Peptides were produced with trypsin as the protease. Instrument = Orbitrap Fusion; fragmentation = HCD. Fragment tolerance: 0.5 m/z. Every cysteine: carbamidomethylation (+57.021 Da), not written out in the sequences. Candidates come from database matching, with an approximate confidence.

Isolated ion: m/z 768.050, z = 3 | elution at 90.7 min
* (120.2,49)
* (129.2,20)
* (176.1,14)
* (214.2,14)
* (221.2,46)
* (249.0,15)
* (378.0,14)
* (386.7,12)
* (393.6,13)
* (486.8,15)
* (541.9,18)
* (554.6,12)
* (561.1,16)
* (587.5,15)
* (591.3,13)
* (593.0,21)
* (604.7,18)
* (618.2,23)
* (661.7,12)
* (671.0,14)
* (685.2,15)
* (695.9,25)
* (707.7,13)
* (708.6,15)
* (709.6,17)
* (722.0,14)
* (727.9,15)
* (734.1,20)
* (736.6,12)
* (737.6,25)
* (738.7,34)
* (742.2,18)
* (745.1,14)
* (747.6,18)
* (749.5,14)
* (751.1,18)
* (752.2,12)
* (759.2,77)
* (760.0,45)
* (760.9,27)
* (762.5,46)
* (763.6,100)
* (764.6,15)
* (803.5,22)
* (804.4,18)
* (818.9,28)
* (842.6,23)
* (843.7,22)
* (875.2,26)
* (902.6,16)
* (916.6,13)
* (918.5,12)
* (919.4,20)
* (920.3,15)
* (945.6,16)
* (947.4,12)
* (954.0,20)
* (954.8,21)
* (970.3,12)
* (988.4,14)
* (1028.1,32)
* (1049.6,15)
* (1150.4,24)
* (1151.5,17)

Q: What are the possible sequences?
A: FTFASLDELKTFVNAGGEEAR
Reliability: 99%

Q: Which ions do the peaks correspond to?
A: 120.2 = immonium F, 221.2 = a2, 249.0 = b2, 561.1 = y5, 618.2 = y6, 803.5 = y8, 818.9 = y15(2+), 875.2 = y16(2+), 918.5 = y17(2+), 954.0 = y18(2+), 1049.6 = y10, 1150.4 = y11, 1151.5 = y11+i

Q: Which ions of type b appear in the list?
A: b2.

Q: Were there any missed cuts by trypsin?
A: 1, namely after K10.

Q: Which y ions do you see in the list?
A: y5, y6, y8, y10, y11, y15, y16, y17 and y18.

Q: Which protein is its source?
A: Uncharacterized protein (TK0001_2424, A0A2N9ANV8), residues 307 to 327; the same sequence is also encoded elsewhere (other genes: 1).